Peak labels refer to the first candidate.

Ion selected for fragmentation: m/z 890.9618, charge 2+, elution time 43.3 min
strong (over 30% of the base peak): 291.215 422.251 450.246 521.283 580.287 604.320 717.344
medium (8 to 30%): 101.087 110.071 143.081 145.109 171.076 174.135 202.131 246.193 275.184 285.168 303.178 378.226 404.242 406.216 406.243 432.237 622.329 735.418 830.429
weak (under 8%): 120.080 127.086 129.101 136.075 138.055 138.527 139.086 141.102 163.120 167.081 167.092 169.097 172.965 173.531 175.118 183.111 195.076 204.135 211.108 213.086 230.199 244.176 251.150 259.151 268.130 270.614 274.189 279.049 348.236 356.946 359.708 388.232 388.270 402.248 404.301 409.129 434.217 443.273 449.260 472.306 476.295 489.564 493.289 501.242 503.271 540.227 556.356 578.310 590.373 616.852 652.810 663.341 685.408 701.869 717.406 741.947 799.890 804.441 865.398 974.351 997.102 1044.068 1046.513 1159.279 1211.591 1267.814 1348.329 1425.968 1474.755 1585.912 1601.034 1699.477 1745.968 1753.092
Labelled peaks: 291.215: y1; 406.243: y2; 580.287: y3; 717.344: y4; 830.429: y5; 1046.513: y7; 202.131: b1; 303.178: b2; 450.246: b3; 521.283: b4; 622.329: b5; 735.418: b6; 274.189: y1-NH3; 388.232: y2-H2O; 285.168: b2-H2O; 432.237: b3-H2O; 503.271: b4-H2O; 604.320: b5-H2O; 717.406: b6-H2O; 804.441: b7-H2O; 174.135: a1; 275.184: a2; 422.251: a3; 493.289: a4; 251.150: int(LH); 540.227: int(LHC[Propionamide]D); 110.071: immonium H; 120.080: immonium F; 145.109: tag ion
ID: [iTRAQ4plex]-GTFATLSELHC[Propionamide]DK[iTRAQ4plex] (moderate)
Measured neutral mass: 1779.909 Da

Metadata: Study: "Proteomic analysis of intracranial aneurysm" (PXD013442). Sampled organism(s): Homo sapiens. The sample: material: brain vessel tissue; groups in itraq mix: control and three intracranial aneurysm subgroups (pooled). Cleavage enzyme: trypsin. Instrument used: LTQ Orbitrap. Fragmentation used: HCD.